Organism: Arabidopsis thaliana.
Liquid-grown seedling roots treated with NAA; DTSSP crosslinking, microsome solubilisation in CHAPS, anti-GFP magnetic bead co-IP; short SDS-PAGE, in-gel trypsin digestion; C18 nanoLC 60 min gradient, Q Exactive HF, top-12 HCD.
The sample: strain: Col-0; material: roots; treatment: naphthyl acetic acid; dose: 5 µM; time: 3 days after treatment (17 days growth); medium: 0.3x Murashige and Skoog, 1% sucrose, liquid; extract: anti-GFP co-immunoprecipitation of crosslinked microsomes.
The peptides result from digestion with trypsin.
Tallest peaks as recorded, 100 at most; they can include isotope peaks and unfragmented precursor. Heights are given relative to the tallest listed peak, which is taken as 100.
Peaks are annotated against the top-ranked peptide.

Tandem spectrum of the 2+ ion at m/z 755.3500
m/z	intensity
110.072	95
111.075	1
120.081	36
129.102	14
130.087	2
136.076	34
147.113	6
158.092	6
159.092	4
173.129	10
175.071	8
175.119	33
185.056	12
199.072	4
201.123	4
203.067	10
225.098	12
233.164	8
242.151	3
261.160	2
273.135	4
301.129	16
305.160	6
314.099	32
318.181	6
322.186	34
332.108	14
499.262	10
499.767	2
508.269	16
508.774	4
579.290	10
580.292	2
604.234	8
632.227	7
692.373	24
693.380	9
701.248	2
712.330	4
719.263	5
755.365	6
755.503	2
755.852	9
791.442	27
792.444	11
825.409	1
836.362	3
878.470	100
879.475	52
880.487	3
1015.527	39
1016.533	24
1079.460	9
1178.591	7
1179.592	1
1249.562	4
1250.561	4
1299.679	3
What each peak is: y1+ at 175.119 | y2+ at 322.186 | y4+ at 579.290 | y5+ at 692.373 | y6+ at 791.442 | y7+ at 878.470 | y8+ at 1015.527 | y8++ at 508.269 | y9+ at 1178.591 | b2+ at 203.067 | b3+ at 332.108 | b5+ at 632.227 | b6+ at 719.263 | y1-NH3+ at 158.092 | y2-NH3+ at 305.160 | y8-H2O++ at 499.262 | b2-H2O+ at 185.056 | b3-H2O+ at 314.099 | b6-H2O+ at 701.248 | a2+ at 175.071 | a5+ at 604.234 | HS internal at 225.098 | IQ internal at 242.151 | YH-CO internal at 273.135 | YH internal at 301.129 | imm H at 110.072 | imm F at 120.081 | imm Y at 136.076 | imm H isotope at 111.075 | y8-H2O++ isotope at 499.767 | y8++ isotope at 508.774 | y4+ isotope at 580.292 | y5+ isotope at 693.380 | y6+ isotope at 792.444 | y7+ isotope at 879.475 | y8+ isotope at 1016.533 | y9+ isotope at 1179.592
Best match: DSEYHSVIQEFR - 0.99
Formula: C66H96N18O23
Calculated monoisotopic mass: 1508.6896 Da
Mass error: -2.7 ppm
Cleavages seen: 9 of 11
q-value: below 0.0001